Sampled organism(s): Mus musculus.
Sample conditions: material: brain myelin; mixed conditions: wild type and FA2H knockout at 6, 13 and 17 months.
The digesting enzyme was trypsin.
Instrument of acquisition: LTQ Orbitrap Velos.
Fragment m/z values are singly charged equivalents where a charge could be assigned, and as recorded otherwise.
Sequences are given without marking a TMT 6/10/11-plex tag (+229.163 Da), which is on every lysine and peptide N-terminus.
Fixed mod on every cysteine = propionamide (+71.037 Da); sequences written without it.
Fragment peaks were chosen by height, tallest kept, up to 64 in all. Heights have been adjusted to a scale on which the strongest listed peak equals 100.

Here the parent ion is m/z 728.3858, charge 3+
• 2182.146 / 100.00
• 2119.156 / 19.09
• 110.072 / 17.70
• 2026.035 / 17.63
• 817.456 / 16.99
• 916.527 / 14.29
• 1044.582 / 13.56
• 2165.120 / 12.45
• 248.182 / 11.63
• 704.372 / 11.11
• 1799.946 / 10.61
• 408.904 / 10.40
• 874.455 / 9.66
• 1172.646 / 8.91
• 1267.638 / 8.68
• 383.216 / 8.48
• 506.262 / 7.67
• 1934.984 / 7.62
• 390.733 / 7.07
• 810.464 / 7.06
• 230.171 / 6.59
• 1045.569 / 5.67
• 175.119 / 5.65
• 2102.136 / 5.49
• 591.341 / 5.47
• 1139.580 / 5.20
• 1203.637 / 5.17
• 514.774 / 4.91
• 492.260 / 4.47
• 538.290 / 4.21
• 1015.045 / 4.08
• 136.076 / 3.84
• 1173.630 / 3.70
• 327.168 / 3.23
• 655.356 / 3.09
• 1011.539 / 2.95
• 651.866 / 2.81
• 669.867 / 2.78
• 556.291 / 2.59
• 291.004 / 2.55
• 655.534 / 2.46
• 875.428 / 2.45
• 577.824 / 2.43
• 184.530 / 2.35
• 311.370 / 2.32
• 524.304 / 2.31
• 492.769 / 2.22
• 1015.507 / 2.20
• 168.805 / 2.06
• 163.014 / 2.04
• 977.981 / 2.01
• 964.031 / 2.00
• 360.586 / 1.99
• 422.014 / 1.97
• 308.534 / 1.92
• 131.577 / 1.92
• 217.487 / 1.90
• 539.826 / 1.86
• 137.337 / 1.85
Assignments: 175.119 -> y(1) +R, 704.372 -> y(6), 817.456 -> y(7) +L, 916.527 -> y(8) +V, 1044.582 -> y(9) +Q, 1172.646 -> y(10) +Q, 655.356 -> y(11)(2+) +H, 591.341 -> b(3) +TM[Oxidation]L, 874.455 -> b(6) +PGE, 506.262 -> b(7)(2+) +H, 1139.580 -> b(8) +Q, 1267.638 -> b(9) +Q, 577.824 -> y(10)-18(2+), 810.464 -> b(6)-64, 1203.637 -> b(9)-64, 110.072 -> immonium H, 230.171 -> cleaved tag
Ranked matches:
* TM[Oxidation]LPGEHQQVLSNLQSR [almost certain]
Modifications: oxidation on M2 | Chemical formula: C89[13C]4H156N27[15N]O30S | Mass error: -0.5 ppm | Protein's organism: Mus musculus | Precursor neutral mass: 2182.136 Da